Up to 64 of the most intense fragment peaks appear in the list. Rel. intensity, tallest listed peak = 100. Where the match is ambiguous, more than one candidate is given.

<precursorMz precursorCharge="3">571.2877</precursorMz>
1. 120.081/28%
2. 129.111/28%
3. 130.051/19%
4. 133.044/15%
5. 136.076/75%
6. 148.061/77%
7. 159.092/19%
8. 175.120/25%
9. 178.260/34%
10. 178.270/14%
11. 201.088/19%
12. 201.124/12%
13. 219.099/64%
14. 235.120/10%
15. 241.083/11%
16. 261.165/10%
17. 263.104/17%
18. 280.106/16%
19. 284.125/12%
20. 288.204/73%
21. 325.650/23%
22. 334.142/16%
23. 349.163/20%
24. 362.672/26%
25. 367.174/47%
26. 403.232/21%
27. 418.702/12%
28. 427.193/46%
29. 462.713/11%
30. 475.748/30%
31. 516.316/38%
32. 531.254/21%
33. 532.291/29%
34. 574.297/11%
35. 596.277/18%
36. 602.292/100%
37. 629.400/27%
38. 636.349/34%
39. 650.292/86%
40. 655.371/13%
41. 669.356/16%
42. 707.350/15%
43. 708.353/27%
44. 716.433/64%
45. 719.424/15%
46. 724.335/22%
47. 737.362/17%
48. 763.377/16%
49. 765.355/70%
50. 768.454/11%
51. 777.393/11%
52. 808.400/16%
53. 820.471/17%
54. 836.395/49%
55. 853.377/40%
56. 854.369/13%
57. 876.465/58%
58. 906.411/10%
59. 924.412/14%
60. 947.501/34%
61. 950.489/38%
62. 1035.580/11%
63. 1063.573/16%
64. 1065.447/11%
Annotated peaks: 133.044 immonium C(cam), 136.076 immonium Y, 175.120 y1, 288.204 y2, 403.232 y3, 418.702 b8++, 516.316 y4, 531.254 b5, 574.297 a6, 602.292 b6, 629.400 y5, 716.433 y6, 737.362 a7, 765.355 b7, 808.400 a8, 836.395 b8, 876.465 y7, 947.501 y8, 1065.447 b10-H2O
What it could be:
1) RTGSEAYAC(+57.02)SLLDLR [very strong]
Elemental formula: C71H118N22O25S | Precursor error: +3.1 ppm | Explained intensity: 41% | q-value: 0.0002 | Protein match: Probable oxidoreductase protein (RHE_CH04054, Q2K2Y8) | Protein's organism: Rhizobium etli | Observed mass: 1710.841 Da
Likely interfering peptide: GRPPIDWQLPADPHGG/3 at m/z 571.62, with 367.174 y4, 636.349 b6, 650.292 y7, 763.377 y8, 950.489 b8, 1063.573 b9

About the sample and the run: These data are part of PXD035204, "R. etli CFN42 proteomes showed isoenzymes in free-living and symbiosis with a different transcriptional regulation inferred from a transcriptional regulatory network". Species of origin: Rhizobium etli CFN 42. Sample conditions: strain: CFN42; material: bacteroids from root nodules; setting: symbiosis with Phaseolus vulgaris; time: 18 days post-inoculation. Proteolysis was carried out with trypsin. Run on LTQ, fragmented with HCD.